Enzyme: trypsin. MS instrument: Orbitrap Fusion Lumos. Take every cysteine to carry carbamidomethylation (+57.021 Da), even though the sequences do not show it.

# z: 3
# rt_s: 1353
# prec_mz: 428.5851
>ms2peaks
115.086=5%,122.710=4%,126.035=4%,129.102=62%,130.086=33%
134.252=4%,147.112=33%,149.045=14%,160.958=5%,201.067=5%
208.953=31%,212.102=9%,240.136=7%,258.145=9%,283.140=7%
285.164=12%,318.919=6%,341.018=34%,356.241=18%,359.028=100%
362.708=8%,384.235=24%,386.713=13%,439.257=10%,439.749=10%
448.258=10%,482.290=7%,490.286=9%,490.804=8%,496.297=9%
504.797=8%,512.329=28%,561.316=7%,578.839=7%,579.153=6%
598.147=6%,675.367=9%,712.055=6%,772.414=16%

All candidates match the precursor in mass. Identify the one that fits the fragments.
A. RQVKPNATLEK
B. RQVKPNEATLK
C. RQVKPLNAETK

(A)
The number of matched b and y ions is 11 for A, 8 for B and 7 for C.

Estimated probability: 99%
Annotation: 147.112 is y1 +K | 490.286 is y4 +TLE | 561.316 is y5 +A | 675.367 is y6 +N | 772.414 is y7 +P | 386.713 is y7^2+ | 285.164 is b2 +RQ | 384.235 is b3 +V | 512.329 is b4 +K | 448.258 is b8^2+ | 504.797 is b9^2+ +L | 129.102 is y1-18 | 130.086 is y1-17 | 258.145 is y2-18 | 439.257 is b8-18^2+ | 439.749 is b8-17^2+ | 356.241 is a3 | 212.102 is int(PN) | 283.140 is int(PNA)